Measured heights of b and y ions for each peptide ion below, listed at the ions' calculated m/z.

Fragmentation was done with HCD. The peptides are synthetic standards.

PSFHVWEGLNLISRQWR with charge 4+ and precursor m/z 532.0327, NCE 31
175.119: 8 = y1
185.092: 6 = b2
284.648: 10 = b5++
332.160: 4 = b3
366.699: 5 = y5++
377.687: 14 = b6++
442.208: 15 = b7++
469.219: 41 = b4
470.719: 7 = b8++
479.783: 5 = y7++
519.948: 5 = y12+++
536.804: 27 = y8++
568.288: 24 = b5
593.346: 7 = y9++
598.657: 19 = y14+++
621.857: 77 = y10++
647.680: 6 = y15+++
676.690: 47 = y16+++
686.378: 100 = y11++
779.418: 84 = y12++
828.952: 23 = y13++

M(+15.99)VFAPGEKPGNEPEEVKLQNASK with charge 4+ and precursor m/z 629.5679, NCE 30
147.113: 3 = y1
234.145: 3 = y2
247.111: 24 = b2
305.182: 1 = y3
330.687: 1 = y6++
394.180: 18 = b3
394.735: 3 = y7++
419.225: 2 = y4
444.269: 7 = y8++
465.217: 5 = b4
508.790: 2 = y9++
547.281: 13 = y15+++
547.283: 13 = y5
573.312: 1 = y10++
589.979: 2 = y16+++
619.291: 1 = b6
619.301: 1 = b17+++
621.838: 13 = y11++
632.994: 1 = y17+++
637.298: 1 = b12++
652.001: 3 = y18+++
660.367: 9 = y6
684.352: 100 = y19+++
686.359: 1 = y12++
708.031: 25 = y20+++
743.381: 1 = y13++
748.333: 1 = b7
757.053: 27 = y21+++
761.376: 1 = b21+++
771.892: 2 = y14++
788.462: 5 = y7
790.076: 2 = y22+++
820.418: 26 = y15++
884.465: 2 = y16++
887.531: 2 = y8
948.987: 1 = y17++
977.497: 2 = y18++
1016.573: 1 = y9
1026.024: 11 = y19++
1061.542: 1 = y20++
1145.616: 1 = y10
1242.669: 3 = y11

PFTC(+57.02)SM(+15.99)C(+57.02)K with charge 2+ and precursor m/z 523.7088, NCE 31
147.113: 24 = y1
245.128: 43 = b2
307.143: 13 = y2
346.176: 9 = b3
541.211: 11 = y4
701.242: 23 = y5
802.289: 100 = y6
949.358: 58 = y7

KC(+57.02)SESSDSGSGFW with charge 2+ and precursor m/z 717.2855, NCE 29
205.097: 100 = y1
289.133: 4 = b2
352.166: 32 = y2
376.165: 3 = b3
397.653: 1 = b7++
409.187: 3 = y3
441.169: 2 = b8++
469.680: 2 = b9++
496.219: 2 = y4
505.208: 7 = b4
513.196: 2 = b10++
541.706: 5 = b11++
553.241: 2 = y5
592.240: 9 = b5
615.241: 2 = b12++
640.273: 2 = y6
679.272: 4 = b6
794.299: 13 = b7
842.332: 1 = y8
881.331: 6 = b8
929.364: 1 = y9
938.352: 6 = b9
1025.384: 11 = b10
1082.406: 44 = b11
1229.474: 36 = b12

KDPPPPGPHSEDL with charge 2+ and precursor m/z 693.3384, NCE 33
132.102: 2 = y1
244.129: 31 = b2
247.129: 9 = y2
341.182: 21 = b3
376.171: 1 = y3
426.198: 3 = y8++
438.235: 8 = b4
462.240: 3 = b9++
463.203: 3 = y4
474.725: 27 = y9++
505.756: 2 = b10++
523.251: 47 = y10++
535.287: 2 = b5
570.278: 4 = b11++
571.777: 100 = y11++
600.262: 2 = y5
627.791: 5 = b12++
689.362: 3 = b7
697.315: 5 = y6
754.337: 6 = y7
851.389: 23 = y8
923.473: 3 = b9
948.442: 64 = y9
1045.495: 34 = y10
1142.548: 33 = y11
1257.575: 3 = y12

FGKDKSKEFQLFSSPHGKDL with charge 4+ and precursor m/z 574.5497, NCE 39
132.102: 100 = y1
205.097: 19 = b2
247.129: 22 = y2
285.156: 29 = y5++
333.682: 16 = y6++
375.224: 12 = y3
432.245: 40 = y4
448.219: 25 = b4
494.248: 10 = y9++
534.280: 12 = b9++
569.304: 70 = y5
654.851: 12 = b11++
663.346: 16 = b6
666.357: 60 = y6
753.389: 21 = y7
840.421: 37 = y8
920.484: 16 = b8
987.489: 20 = y9
1100.573: 14 = y10

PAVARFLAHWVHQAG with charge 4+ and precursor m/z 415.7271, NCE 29
147.076: 27 = y2
169.097: 34 = b2
248.156: 12 = b5++
268.166: 16 = b3
321.856: 11 = b9+++
378.232: 15 = b7++
413.750: 27 = b8++
462.591: 85 = b12+++
482.280: 100 = b9++
497.937: 16 = y13+++
505.277: 27 = b13+++
521.616: 32 = y14+++
575.319: 53 = b10++
624.854: 73 = b11++
693.383: 25 = b12++
697.342: 18 = y6
826.493: 44 = b8
963.552: 14 = b9

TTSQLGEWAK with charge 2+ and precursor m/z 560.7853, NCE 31
147.113: 87 = y1
203.103: 69 = b2
218.150: 15 = y2
404.229: 46 = y3
416.222: 18 = y7++
418.193: 11 = b4
510.261: 14 = y9++
533.272: 26 = y4
590.293: 94 = y5
703.377: 70 = y6
717.341: 13 = b7
831.436: 22 = y7
918.468: 100 = y8

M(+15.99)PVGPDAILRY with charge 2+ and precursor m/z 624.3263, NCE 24
182.081: 12 = y1
245.095: 36 = b2
338.182: 16 = y2
344.164: 64 = b3
401.185: 24 = b4
424.237: 10 = y7++
451.266: 18 = y3
452.748: 4 = y8++
502.282: 27 = y9++
533.789: 22 = b10++
550.809: 19 = y10++
564.350: 13 = y4
613.265: 7 = b6
635.388: 19 = y5
684.302: 3 = b7
750.414: 7 = y6
797.386: 4 = b8
847.467: 39 = y7
904.489: 100 = y8
1003.557: 25 = y9
1066.571: 2 = b10
1100.610: 10 = y10

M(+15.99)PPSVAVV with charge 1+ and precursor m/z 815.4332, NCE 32
217.155: 8 = y2
245.095: 59 = b2
342.148: 44 = b3
429.180: 50 = b4
528.249: 65 = b5
599.286: 100 = b6
668.398: 98 = y7
698.354: 62 = b7

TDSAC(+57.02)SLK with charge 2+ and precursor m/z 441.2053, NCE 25
147.113: 20 = y1
217.082: 47 = b2
260.197: 3 = y2
304.114: 1 = b3
347.229: 6 = y3
507.260: 13 = y4
578.297: 15 = y5
665.329: 100 = y6
780.356: 25 = y7

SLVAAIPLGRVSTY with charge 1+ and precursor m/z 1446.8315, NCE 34
201.123: 17 = b2
283.129: 2 = y2
300.192: 31 = b3
370.161: 2 = y3
371.229: 55 = b4
442.266: 100 = b5
469.229: 2 = y4
555.350: 15 = b6
625.330: 7 = y5
652.403: 4 = b7
682.352: 13 = y6
795.436: 1 = y7
892.489: 50 = y8
978.609: 25 = b10
1005.573: 11 = y9
1076.610: 8 = y10
1077.678: 5 = b11
1147.647: 8 = y11
1164.710: 6 = b12
1246.715: 3 = y12
1265.758: 12 = b13

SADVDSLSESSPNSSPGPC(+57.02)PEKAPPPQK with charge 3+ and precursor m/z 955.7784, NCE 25
274.103: 62 = b3
372.224: 11 = y3
373.172: 14 = b4
469.277: 16 = y4
488.199: 10 = b5
566.330: 56 = y5
637.367: 12 = y6
701.861: 31 = y13++
775.347: 11 = b8
894.441: 62 = y17++
937.957: 30 = y18++
981.473: 70 = y19++
1045.994: 51 = y20++
1089.510: 100 = y21++
1146.052: 23 = y22++
1189.568: 26 = y23++
1247.082: 59 = y24++
1402.715: 23 = y13

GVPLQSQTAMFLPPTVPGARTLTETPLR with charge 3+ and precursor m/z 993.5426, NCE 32
157.097: 1 = b2
175.119: 8 = y1
254.150: 6 = b3
288.203: 1 = y2
367.234: 2 = b4
385.256: 2 = y3
486.303: 11 = y4
495.293: 3 = b5
582.325: 1 = b6
656.373: 13 = y12++
705.907: 2 = y13++
710.383: 1 = b7
756.431: 1 = y14++
804.957: 6 = y15++
811.431: 1 = b8
829.478: 1 = y7
853.483: 100 = y16++
910.025: 22 = y17++
983.560: 28 = y18++
1013.508: 1 = b10
1049.080: 24 = y19++
1084.598: 24 = y20++
1086.627: 1 = y9
1135.122: 22 = y21++
1160.577: 1 = b11
1199.152: 11 = y22++
1242.668: 27 = y23++
1297.686: 1 = b25++
1306.697: 9 = y24++
1363.239: 4 = y25++
1411.765: 3 = y26++